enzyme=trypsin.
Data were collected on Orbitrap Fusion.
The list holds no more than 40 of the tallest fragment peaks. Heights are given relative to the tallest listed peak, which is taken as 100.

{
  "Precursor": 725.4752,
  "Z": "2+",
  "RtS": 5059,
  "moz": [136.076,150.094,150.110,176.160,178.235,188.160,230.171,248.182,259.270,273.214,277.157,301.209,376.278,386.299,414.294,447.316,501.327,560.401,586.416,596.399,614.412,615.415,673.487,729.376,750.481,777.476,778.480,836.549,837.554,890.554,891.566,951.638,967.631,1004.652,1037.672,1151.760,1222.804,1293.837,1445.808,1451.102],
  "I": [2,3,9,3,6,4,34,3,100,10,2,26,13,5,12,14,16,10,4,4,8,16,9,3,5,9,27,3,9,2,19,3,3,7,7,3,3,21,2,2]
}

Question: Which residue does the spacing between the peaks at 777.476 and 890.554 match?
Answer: The peaks are 113.078 apart, matching leucine or isoleucine (L/I) with residue mass 113.084.

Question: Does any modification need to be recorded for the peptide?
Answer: Yes. To report: a TMT 6/10/11-plex tag on the N-terminus and a TMT 6/10/11-plex tag on K9.

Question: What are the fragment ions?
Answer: 376.278 -> y1 | 447.316 -> y2 | 560.401 -> y3 | 673.487 -> y4 | 836.549 -> y5 | 301.209 -> b1 | 414.294 -> b2 | 501.327 -> b3 | 614.412 -> b4 | 777.476 -> b5 | 890.554 -> b6 | 596.399 -> b4-H2O | 273.214 -> a1 | 386.299 -> a2 | 586.416 -> a4 | 136.076 -> immonium Y | 230.171 -> tag ion

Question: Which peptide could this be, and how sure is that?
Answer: [TMT6plex]-AISLYLIAK[TMT6plex], 99%

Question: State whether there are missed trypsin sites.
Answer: It has none.

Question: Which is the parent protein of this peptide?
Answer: Uncharacterized protein YjdH (yjdH, O31649), residues 122 to 130.

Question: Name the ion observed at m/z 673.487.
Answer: The peak at m/z 673.487 is y4: the last 4 residues (LIAK), charge 1+.